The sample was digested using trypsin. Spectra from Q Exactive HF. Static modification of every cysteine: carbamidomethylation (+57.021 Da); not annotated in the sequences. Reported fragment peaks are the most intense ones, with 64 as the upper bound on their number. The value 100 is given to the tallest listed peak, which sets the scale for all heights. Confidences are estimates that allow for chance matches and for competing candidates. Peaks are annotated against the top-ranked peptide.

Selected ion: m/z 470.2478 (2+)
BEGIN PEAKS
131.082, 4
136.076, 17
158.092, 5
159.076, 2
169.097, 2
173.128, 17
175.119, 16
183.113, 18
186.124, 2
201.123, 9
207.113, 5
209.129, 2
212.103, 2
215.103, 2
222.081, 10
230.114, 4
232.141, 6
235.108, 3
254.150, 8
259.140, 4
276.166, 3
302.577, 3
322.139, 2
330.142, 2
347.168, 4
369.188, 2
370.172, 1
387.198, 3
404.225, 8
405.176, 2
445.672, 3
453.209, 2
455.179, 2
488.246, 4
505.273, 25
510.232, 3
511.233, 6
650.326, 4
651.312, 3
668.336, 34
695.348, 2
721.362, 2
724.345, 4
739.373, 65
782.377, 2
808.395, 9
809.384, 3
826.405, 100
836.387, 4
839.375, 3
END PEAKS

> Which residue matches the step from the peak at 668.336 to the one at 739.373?
It works out to 71.037, which fits alanine (A) (residue mass 71.037).

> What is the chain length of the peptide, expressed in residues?
8 residues.

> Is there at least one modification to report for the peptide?
No modification to report.

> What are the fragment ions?
m/z 175.119: y1 +R
m/z 276.166: y2 +T
m/z 404.225: y3 +Q
m/z 505.273: y4 +T
m/z 668.336: y5 +Y
m/z 739.373: y6 +A
m/z 826.405: y7 +S
m/z 201.123: b2 +IS
m/z 158.092: y1-NH3
m/z 259.140: y2-NH3
m/z 387.198: y3-NH3
m/z 488.246: y4-NH3
m/z 650.326: y5-H2O
m/z 651.312: y5-NH3
m/z 721.362: y6-H2O
m/z 808.395: y7-H2O
m/z 809.384: y7-NH3
m/z 183.113: b2-H2O
m/z 254.150: b3-H2O
m/z 173.128: a2
m/z 131.082: SA-CO internal
m/z 159.076: SA internal
m/z 207.113: AY-CO internal
m/z 212.103: TQ-H2O internal
m/z 230.114: TQ internal
m/z 235.108: AY internal
m/z 322.139: SAY internal
m/z 136.076: imm(Y)

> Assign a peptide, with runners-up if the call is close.
- ISAYTQTR: 0.99

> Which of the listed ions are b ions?
b2.

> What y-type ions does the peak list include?
y1, y2, y3, y4, y5, y6 and y7.

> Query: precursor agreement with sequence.
Error in ppm: -1.2 (calculated m/z 470.2483).